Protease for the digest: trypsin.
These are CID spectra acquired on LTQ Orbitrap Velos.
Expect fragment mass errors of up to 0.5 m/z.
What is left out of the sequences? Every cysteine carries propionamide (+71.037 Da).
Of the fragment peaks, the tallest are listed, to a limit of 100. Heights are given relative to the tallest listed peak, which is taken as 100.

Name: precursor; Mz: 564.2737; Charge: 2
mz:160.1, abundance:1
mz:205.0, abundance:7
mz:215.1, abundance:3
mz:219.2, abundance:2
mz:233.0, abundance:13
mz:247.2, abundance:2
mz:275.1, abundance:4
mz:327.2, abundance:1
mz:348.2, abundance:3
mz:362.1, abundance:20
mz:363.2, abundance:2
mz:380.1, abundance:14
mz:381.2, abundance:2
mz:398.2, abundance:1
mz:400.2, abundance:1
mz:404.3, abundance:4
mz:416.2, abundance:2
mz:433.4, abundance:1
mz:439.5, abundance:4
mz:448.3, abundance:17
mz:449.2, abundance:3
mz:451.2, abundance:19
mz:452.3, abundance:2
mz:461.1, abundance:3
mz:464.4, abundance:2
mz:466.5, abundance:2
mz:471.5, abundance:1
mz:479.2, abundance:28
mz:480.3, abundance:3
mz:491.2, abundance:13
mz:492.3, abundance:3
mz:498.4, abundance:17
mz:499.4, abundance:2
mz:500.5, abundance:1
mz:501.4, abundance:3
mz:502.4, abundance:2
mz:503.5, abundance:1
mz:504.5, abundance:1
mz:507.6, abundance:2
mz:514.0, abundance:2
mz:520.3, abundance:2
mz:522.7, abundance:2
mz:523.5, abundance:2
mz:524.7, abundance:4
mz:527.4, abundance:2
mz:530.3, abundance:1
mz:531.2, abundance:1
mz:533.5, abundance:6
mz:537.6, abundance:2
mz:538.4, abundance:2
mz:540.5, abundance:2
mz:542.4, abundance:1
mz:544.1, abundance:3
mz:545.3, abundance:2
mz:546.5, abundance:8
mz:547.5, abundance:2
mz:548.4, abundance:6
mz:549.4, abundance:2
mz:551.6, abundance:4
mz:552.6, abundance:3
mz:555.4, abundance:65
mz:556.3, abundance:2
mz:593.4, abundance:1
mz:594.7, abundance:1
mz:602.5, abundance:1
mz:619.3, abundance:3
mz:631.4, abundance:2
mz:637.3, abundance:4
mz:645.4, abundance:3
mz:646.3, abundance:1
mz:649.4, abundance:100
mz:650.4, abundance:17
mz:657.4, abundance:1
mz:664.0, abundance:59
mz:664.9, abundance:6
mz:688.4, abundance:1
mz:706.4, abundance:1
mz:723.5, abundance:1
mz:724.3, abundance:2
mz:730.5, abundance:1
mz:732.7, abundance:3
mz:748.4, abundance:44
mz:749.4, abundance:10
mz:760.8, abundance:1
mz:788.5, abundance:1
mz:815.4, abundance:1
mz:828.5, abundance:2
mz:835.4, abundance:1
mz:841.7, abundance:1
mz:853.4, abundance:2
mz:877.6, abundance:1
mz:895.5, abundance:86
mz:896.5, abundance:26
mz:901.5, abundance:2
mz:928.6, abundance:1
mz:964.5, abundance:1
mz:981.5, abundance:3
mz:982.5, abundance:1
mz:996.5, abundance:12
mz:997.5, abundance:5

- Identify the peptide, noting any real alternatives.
  MTFVSASEGAK
Posterior probability: 99%

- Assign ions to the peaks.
  205.0 a2+ | 215.1 b2-H2O+ | 233.0 b2+ | 275.1 y3+ | 362.1 b3-H2O+ | 380.1 b3+ | 381.2 b3+ isotope | 404.3 y4+ | 448.3 y9++ | 451.2 a4+ | 461.1 b4-H2O+ | 479.2 b4+ | 480.3 b4+ isotope | 491.2 y5+ | 492.3 y5+ isotope | 548.4 b5-H2O+ | 549.4 b5-H2O+ isotope | 555.4 precursor-H2O++ | 619.3 b6-H2O+ | 637.3 b6+ | 649.4 y7+ | 650.4 y7+ isotope | 724.3 b7+ | 748.4 y8+ | 749.4 y8+ isotope | 895.5 y9+ | 896.5 y9+ isotope | 981.5 b10+ | 982.5 b10+ isotope | 996.5 y10+ | 997.5 y10+ isotope